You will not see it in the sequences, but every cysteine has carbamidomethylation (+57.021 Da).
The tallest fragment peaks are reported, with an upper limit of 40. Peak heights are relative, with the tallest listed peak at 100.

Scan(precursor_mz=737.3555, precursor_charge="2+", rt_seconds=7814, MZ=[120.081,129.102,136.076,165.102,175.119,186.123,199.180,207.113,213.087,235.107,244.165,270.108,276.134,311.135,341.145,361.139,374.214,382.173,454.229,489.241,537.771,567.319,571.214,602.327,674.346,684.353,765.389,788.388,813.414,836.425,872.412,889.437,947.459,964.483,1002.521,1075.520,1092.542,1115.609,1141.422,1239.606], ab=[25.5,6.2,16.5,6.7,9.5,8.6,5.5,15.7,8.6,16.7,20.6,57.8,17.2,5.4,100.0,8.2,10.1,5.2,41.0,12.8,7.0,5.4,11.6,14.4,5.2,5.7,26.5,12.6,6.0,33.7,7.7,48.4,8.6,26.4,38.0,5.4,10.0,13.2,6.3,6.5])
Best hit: AYFQQAYIDQAR - good
Elemental formula: C67H96N18O20 | Error: -5.7 ppm | Share of listed intensity explained: 36% | Measured neutral mass: 1472.696 Da
Fragment assignments:
- 175.119: y1 +R
- 374.214: y3 +QA
- 489.241: y4 +D
- 602.327: y5 +I
- 765.389: y6 +Y
- 836.425: y7 +A
- 964.483: y8 +Q
- 1092.542: y9 +Q
- 1239.606: y10 +F
- 235.107: b2 +AY
- 382.173: b3 +F
- 947.459: y8-NH3
- 1075.520: y9-NH3
- 537.771: y9-H2O++
- 207.113: a2
- 120.081: immonium F
- 136.076: immonium Y

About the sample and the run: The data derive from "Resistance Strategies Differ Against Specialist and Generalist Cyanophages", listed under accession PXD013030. The study examines how naturally resistant marine Synechococcus cyanobacteria resist infection by specialist and generalist cyanophages, and whether resistance acts outside the cell (blocking entry) or inside it (arrest during infection). Proteomics was run on cyanobacterial cultures infected with cyanophages, plus an uninfected culture. Sample details: organism: Synechococcus; treatment: cyanophage infection. Proteins were proteolysed with trypsin. Acquisition: HCD on Q Exactive.